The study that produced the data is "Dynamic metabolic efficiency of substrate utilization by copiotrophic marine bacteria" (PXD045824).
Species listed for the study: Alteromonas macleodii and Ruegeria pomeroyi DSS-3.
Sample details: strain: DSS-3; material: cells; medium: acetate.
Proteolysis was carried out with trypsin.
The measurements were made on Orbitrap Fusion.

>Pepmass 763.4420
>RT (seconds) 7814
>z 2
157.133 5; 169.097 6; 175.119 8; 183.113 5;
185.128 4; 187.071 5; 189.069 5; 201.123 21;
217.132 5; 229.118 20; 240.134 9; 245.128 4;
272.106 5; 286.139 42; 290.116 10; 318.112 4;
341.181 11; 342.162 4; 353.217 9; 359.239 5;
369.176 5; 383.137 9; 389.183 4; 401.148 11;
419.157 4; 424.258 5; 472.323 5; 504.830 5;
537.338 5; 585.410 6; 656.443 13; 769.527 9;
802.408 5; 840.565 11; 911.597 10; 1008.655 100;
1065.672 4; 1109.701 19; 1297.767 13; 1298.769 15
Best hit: VEGMTPAALALILAR - 0.99
PTMs: none; Matched intensity: 87%; Bond coverage: 12 of 14; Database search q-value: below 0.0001; Protein match: tRNA uridine 5-carboxymethylaminomethyl modification enzyme MnmG (mnmG, Q5LWF3); Precursor neutral mass: 1524.869 Da; Stretches of unproven order: V1-E2, L13-A14
Peak identities: y1 = 175.119, y3 = 359.239, y4 = 472.323, y5 = 585.410, y6 = 656.443, y7 = 769.527, y8 = 840.565, y9 = 911.597, y10 = 1008.655, y10++ = 504.830, y11 = 1109.701, y13 = 1297.767, b2 = 229.118, b3 = 286.139, a2 = 201.123, internal-AL-CO = 157.133, internal-PA = 169.097, internal-AL = 185.128, internal-EG = 187.071, internal-GM = 189.069, internal-PAA = 240.134, internal-GMT-H2O = 272.106, internal-GMT = 290.116, internal-EGM = 318.112, internal-TPAA = 341.181, internal-PAAL = 353.217, internal-EGMT = 419.157, internal-PAALAL = 537.338, y13 isotope = 1298.769